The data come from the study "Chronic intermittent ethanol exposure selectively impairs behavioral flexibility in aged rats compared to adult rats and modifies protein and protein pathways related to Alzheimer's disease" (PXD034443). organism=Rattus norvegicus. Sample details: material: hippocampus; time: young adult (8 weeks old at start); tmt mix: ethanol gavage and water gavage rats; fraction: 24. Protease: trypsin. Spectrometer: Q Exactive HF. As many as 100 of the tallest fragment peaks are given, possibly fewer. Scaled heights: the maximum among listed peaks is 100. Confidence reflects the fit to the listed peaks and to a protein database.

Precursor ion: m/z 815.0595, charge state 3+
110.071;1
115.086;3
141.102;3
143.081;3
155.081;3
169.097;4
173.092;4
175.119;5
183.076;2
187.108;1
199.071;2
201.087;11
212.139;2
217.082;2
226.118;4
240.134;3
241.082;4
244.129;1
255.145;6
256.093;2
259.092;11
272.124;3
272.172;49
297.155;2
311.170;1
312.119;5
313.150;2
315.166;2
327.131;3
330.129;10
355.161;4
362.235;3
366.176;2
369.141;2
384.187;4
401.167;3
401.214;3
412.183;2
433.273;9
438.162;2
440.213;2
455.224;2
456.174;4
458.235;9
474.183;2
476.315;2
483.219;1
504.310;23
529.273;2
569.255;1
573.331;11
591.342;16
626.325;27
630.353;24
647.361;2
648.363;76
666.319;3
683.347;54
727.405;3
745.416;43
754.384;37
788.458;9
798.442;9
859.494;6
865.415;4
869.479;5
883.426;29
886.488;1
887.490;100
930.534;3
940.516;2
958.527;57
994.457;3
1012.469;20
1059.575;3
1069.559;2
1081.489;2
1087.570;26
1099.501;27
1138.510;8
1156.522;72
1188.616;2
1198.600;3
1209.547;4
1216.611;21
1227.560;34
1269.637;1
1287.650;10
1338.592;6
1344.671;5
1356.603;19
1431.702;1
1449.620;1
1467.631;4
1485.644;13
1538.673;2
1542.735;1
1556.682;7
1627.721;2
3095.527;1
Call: [TMTpro]-GAASGPAAAEEAGSEEAGPAGEPR (prob. 99%)
Chemical formula: C94[13C]7H160N28[15N]2O40; Bond coverage: 23 of 23; Source protein: Potassium/sodium hyperpolarization-activated cyclic nucleotide-gated channel 2 (Hcn2, Q9JKA9); Position in protein: 106-129; Organism: Rattus norvegicus; Neutral mass: 2442.157 Da; Order taken from the database: none
Peak labels: y1 (175.119), y2 (272.172), y3 (401.214), y4 (458.235), y5 (529.273), y6 (626.325), y7 (683.347), y8 (754.384), y9 (883.426), y10 (1012.469), y11 (1099.501), y12 (1156.522), y13 (1227.560), y14 (1356.603), y15 (1485.644), y16 (1556.682), y17 (1627.721), b1 (362.235), b2 (433.273), b3 (504.310), b4 (591.342), b5 (648.363), b6 (745.416), b8 (887.490), b9 (958.527), b10 (1087.570), b11 (1216.611), b12 (1287.650), b13 (1344.671), b14 (1431.702), y2-17 (255.145), y3-17 (384.187), y7-17 (666.319), y9-18 (865.415), y10-18 (994.457), y11-18 (1081.489), y12-18 (1138.510), y13-18 (1209.547), y14-18 (1338.592), y15-18 (1467.631), y16-18 (1538.673), b4-18 (573.331), b5-18 (630.353), b6-18 (727.405), b7-18 (798.442), b8-18 (869.479), b9-18 (940.516), b10-18 (1069.559), b11-18 (1198.600), b12-18 (1269.637), b15-18 (1542.735), a3 (476.315), a8 (859.494), a9 (930.534), a10 (1059.575), a11 (1188.616), internal AA-28 (115.086), internal PA-28 (141.102), internal AA (143.081), internal GP (155.081), internal PA (169.097), internal AE-28 (173.092), internal AE-18 (183.076), internal SE-18 (199.071), internal AE (201.087), internal SE (217.082), internal GPA (226.118), internal PAA (240.134), internal EE-18 (241.082), internal EE (259.092), internal AAE (272.124), internal GPAA (297.155), internal PAAA (311.170), internal AEE-18 (312.119), internal ASGP (313.150), internal AEE (330.129), internal EAGP (355.161), internal AAEE (401.167), internal PAAAE (440.213), internal PAAAEE (569.255)